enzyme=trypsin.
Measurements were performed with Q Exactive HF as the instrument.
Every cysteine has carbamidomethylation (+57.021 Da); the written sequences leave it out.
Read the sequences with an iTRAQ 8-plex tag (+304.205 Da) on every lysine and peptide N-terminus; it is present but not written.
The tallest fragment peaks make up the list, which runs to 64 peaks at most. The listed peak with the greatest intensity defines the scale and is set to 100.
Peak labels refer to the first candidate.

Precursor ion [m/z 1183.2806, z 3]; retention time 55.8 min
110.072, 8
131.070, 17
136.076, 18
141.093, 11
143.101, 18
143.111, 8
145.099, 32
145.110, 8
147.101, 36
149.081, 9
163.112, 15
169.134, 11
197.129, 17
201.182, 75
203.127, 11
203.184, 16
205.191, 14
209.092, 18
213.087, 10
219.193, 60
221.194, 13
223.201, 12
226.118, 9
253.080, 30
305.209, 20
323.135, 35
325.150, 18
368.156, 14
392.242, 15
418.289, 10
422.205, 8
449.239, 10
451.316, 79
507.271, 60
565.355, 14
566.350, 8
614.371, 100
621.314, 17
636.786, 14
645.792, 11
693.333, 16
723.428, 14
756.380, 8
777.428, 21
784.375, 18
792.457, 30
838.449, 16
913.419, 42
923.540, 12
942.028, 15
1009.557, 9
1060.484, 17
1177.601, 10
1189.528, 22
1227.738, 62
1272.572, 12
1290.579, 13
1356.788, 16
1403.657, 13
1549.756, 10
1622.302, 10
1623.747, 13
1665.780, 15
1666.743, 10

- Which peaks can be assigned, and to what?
  y1 +K 451.316, y2 +D 566.350, y8 1227.738, y8 2+ 614.371, y9 +E 1356.788, y11 2+ +NI 792.457, y14 2+ +ALD 942.028, b1 +S 392.242, b2 +D 507.271, b3 +N 621.314, b4 +Y 784.375, b5 +E 913.419, b6 +F 1060.484, b7 +E 1189.528, b8 +T 1290.579, b9 +L 1403.657, b11 +FD 1665.780, b8-H2O 1272.572, a4 756.380, precursor-NH3 3+ 1177.601, Y immonium 136.076, cleaved tag 305.209

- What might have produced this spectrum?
  SDNYEFETLFDALDNIEPPTRPLDK
Confidence: high, 99%

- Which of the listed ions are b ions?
  b1, b2, b3, b4, b5, b6, b7, b8, b9 and b11.

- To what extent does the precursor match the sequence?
  By calculation the m/z is 1183.2733, which means an error of +6.2 ppm.

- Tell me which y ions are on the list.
  y1, y2, y8, y9, y11 and y14.

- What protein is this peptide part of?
  Elongation factor 1-alpha (EF1a, G3EQI7), residues 36 to 60.